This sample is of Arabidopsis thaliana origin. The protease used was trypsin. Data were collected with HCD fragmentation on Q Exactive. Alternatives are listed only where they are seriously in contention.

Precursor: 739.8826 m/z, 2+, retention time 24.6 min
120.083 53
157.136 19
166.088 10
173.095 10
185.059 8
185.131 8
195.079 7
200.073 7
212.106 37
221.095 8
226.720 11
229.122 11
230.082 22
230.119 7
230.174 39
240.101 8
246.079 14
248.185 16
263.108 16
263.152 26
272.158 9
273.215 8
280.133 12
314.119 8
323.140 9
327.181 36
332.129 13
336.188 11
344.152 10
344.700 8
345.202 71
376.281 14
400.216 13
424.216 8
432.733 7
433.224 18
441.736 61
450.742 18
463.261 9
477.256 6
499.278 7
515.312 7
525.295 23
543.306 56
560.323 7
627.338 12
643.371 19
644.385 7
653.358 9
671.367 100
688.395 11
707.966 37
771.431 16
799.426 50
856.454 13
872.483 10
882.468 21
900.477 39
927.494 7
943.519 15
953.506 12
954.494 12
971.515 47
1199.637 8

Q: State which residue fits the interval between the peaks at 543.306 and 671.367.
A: It works out to 128.061, which fits glutamine (Q) (residue mass 128.059).

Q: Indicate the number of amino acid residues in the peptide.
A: 11 residues in total.

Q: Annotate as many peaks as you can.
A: 120.083 = F immonium; 157.136 = AI-CO internal; 166.088 = y1; 173.095 = TA internal; 185.131 = AI internal; 212.106 = TQ-H2O internal; 229.122 = ID internal; 230.082 = DN internal; 230.119 = TQ internal; 230.174 = cleaved tag; 263.108 = y2-NH3; 280.133 = y2; 345.202 = b1; 515.312 = a3; 525.295 = b3-H2O; 543.306 = b3; 643.371 = a4; 644.385 = a4 isotope; 653.358 = b4-H2O; 671.367 = b4; 771.431 = a5; 799.426 = b5; 872.483 = a6; 882.468 = b6-H2O; 900.477 = b6; 943.519 = a7; 953.506 = b7-H2O; 954.494 = b7-NH3; 971.515 = b7; 1199.637 = b9

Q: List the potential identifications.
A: [TMT6plex]-DPTQQTAIDNF
P(correct): 99%
Could also be: none

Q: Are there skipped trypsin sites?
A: No missed sites.

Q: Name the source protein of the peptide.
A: Bifunctional enolase 2/transcriptional activator (ENO2, P25696), residues 82 to 92; number of other genes with the same peptide: 2.